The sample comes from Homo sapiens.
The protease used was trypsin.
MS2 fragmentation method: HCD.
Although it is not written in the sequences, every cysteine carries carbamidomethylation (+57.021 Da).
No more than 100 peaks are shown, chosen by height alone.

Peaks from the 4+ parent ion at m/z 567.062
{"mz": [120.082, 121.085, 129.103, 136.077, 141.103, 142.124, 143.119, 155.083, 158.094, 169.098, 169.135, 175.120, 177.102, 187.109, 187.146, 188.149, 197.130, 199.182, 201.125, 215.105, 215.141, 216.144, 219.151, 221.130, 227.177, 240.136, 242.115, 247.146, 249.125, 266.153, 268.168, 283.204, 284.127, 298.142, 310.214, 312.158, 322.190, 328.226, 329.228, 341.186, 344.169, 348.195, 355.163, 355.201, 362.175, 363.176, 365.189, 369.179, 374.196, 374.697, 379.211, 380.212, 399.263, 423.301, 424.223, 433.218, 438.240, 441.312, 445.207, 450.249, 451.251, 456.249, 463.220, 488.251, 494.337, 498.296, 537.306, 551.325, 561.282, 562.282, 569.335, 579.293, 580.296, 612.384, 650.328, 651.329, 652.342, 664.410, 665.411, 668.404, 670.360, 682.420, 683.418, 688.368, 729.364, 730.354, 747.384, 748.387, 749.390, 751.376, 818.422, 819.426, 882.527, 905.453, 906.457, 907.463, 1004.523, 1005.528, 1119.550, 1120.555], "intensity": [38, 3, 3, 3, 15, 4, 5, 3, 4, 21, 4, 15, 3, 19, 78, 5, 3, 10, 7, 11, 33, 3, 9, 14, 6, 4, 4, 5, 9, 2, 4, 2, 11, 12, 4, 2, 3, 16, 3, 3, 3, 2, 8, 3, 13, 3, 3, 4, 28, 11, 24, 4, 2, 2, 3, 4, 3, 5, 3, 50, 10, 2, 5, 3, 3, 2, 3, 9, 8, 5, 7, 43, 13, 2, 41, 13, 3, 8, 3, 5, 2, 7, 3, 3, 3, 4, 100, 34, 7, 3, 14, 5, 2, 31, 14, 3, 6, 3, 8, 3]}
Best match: TILISTAVTFVDVSAPAEAGFR, high, 99%
Modified residues: none
Chemical formula: C103H165N25O32
Theoretical neutral mass: 2264.2052 Da
Matched intensity: 86%
Protein match: Tectonic-1 (TCTN1, Q2MV58)
Location: 548-569
What each peak is: 120.082 immonium F, 121.085 immonium F iso1, 141.103 internal AP-CO, 158.094 y1-NH3, 169.098 internal AP, 175.120 y1, 187.109 internal VS, 187.146 a2, 188.149 a2 iso1, 197.130 b2-H2O, 199.182 internal IL-CO, 201.125 internal IS, 215.105 internal VD, 215.141 b2, 216.144 b2 iso1, 219.151 internal FV-CO, 221.130 internal TF-CO, 227.177 internal IL, 240.136 internal APA, 247.146 internal FV, 249.125 internal TF, 298.142 internal PAE, 310.214 b3-H2O, 322.190 y2, 328.226 b3, 329.228 b3 iso1, 348.195 internal VTF, 355.201 internal VSAP, 362.175 internal FVD, 363.176 internal FVD iso1, 365.189 y7-H2O++, 369.179 internal APAE, 374.196 y7++, 374.697 y7++ iso1, 379.211 y3, 380.212 y3 iso1, 423.301 b4-H2O, 433.218 y4-NH3, 441.312 b4, 450.249 y4, 451.251 y4 iso1, 463.220 internal TFVD, 561.282 y5-H2O, 562.282 y5-H2O iso1, 579.293 y5, 580.296 y5 iso1, 650.328 y6, 651.329 y6 iso1, 682.420 b7-H2O, 683.418 b7-H2O iso1, 730.354 y7-NH3, 747.384 y7, 748.387 y7 iso1, 749.390 y7 iso2, 818.422 y8, 819.426 y8 iso1, 905.453 y9, 906.457 y9 iso1, 907.463 y9 iso2, 1004.523 y10, 1005.528 y10 iso1, 1119.550 y11, 1120.555 y11 iso1